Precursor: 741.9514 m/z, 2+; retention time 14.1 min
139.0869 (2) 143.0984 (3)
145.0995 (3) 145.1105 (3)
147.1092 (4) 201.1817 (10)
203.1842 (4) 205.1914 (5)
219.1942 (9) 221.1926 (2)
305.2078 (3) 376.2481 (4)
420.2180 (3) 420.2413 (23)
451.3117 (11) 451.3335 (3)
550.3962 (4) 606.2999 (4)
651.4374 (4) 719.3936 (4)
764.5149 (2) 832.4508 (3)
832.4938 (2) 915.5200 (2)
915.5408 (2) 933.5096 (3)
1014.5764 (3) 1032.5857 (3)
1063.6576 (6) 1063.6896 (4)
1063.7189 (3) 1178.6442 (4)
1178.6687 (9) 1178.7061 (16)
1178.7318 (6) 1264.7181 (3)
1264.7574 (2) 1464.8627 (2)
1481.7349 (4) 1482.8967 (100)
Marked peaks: 451.3117 y1, 764.5149 y4, 376.2481 b1, 719.3936 b4, 1032.5857 b7, 1014.5764 b7-H2O, 1482.8967 precursor
Proposed sequence: [+304.2054]-AVDEVTLK[+304.2054]
Probability correct: 0.65
Precursor neutral mass: 1481.888 Da

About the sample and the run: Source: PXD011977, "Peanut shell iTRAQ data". Derived from Arachis hypogaea. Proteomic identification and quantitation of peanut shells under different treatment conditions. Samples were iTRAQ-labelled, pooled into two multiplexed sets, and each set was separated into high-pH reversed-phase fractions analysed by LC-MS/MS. Sample details: run type: fraction series; material: shell; extract: high-pH reversed-phase peptide fraction; itraq channels: mixed treatment conditions. Digestion was done with trypsin. Which instrument? TripleTOF 5600.